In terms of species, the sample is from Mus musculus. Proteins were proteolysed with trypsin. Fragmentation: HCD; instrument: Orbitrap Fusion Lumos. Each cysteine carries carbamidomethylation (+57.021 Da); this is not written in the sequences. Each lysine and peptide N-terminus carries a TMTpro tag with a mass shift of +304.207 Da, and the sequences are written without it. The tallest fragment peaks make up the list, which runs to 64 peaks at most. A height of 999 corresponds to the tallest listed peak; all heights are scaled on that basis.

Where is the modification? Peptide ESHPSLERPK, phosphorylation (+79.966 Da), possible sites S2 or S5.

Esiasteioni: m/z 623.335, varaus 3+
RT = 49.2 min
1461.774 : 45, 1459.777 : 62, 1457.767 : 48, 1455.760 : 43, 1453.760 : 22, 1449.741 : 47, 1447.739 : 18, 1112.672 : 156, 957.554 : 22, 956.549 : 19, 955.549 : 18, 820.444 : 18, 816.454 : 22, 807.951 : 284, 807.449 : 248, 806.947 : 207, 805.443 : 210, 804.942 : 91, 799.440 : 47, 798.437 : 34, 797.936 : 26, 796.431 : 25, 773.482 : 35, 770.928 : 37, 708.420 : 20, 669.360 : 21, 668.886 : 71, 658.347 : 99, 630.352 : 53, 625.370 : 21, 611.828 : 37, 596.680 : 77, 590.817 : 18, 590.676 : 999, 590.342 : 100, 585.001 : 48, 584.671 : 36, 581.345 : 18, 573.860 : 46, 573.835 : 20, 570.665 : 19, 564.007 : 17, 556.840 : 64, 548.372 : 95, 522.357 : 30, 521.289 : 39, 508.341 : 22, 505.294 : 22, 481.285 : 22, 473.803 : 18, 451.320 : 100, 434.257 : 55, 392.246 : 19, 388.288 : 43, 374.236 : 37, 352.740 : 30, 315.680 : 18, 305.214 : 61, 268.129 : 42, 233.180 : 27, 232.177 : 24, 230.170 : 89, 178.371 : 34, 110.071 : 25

The modification is on S5: ESHPS[Phospho]LERPK. It is S5, and not S2, that fits b2 at 521.289 and b3 at 658.347.

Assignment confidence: 99%
Labelled peaks:
y1 451.320
y2 548.372
y3(2+) 352.740
y5(2+) 473.803
b1 434.257
b2 521.289
b3 658.347
y7-98 1112.672
y7-98(2+) 556.840
y8-98(2+) 625.370
y9-98(2+) 668.886
b8-98(2+) 611.828
a3 630.352
precursor-98(3+) 590.676
Imm-H 110.071
intact tag 305.214